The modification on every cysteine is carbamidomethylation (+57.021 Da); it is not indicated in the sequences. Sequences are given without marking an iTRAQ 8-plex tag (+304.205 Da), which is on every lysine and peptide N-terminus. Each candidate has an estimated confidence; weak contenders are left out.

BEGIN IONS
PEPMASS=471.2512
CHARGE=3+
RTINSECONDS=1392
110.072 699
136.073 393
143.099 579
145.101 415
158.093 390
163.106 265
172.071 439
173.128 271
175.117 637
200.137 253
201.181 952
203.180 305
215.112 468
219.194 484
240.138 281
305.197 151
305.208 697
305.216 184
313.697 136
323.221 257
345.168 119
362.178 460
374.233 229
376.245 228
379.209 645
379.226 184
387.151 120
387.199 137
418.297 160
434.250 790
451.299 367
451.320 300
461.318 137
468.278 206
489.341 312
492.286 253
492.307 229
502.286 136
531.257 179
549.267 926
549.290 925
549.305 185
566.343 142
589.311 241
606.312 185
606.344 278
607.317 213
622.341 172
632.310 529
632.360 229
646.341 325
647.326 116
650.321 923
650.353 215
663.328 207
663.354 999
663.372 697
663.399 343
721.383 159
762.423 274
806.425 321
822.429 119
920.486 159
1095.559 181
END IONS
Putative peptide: EDTVGNIFGR
Certainty: secure
Close rivals: none close
Modifications: only the fixed ones
Molecular formula: C54[13C]7H98N17[15N]O20
Calculated mass: 1410.7410 Da
Error: -6.5 ppm
Order taken from the database: F8-G9
What each peak is: 158.09 [y1-NH3], 175.12 [y1], 215.11 [y2-NH3], 362.18 [y3-NH3], 379.21 [y3], 434.25 [b1], 492.29 [y4], 549.29 [b2], 589.31 [y5-NH3], 606.34 [y5], 622.34 [a3], 632.31 [b3-H2O], 646.34 [y6-NH3], 650.32 [b3], 663.35 [y6], 762.42 [y7], 806.43 [b5]

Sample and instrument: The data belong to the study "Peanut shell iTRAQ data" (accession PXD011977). Taxonomy: Arachis hypogaea. Experimental condition: run type: fraction series; material: shell; extract: high-pH reversed-phase peptide fraction; itraq channels: mixed treatment conditions. The protease here was trypsin. MS instrument: TripleTOF 5600.